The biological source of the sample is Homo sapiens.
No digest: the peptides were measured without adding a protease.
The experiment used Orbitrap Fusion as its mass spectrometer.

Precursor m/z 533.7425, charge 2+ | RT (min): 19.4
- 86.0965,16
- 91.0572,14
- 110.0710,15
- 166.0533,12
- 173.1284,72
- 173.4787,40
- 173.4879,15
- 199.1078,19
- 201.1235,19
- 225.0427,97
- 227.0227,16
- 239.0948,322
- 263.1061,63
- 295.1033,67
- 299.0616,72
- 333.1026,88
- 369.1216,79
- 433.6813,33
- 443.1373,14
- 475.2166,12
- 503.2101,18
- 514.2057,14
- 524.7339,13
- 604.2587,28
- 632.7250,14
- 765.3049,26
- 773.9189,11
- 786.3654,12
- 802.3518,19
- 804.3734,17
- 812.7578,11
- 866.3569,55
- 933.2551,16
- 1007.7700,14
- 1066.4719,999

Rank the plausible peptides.
1. SLTGGHGGHPM(ox) (high, 99%)

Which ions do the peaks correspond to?
86.0965 is Imm-L/I; 110.0710 is Imm-H; 166.0533 is y1; 173.1284 is a2; 199.1078 is y2-64; 201.1235 is b2; 263.1061 is y2; 433.6813 is y9^2; 514.2057 is y5; 524.7339 is p-18^2; 765.3049 is y8; 786.3654 is b9-18; 804.3734 is b9; 866.3569 is y9; 1066.4719 is p